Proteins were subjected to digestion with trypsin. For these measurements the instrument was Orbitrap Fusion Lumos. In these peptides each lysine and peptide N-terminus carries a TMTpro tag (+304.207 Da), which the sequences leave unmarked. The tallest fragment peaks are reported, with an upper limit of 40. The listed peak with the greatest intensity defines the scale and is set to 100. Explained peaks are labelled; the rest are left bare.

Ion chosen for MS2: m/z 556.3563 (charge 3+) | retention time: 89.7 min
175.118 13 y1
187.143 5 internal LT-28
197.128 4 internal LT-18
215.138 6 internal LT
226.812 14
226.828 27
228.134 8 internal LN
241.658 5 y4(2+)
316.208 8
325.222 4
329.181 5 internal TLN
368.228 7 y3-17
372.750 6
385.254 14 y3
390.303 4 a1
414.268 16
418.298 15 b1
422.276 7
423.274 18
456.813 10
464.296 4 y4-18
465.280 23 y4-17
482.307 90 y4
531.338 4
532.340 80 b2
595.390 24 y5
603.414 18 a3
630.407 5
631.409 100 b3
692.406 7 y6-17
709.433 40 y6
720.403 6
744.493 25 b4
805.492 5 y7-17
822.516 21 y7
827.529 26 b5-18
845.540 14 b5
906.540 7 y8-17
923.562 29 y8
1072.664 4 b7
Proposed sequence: LNVLTLNLPPLR
Confidence: 0.99
Elemental formula: C71[13C]7H136N18[15N]2O19; Matched intensity: 83%; Cleavages seen: 10 of 11; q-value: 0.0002; Neutral mass: 1666.047 Da; Residues whose order the peaks leave open: P10-L11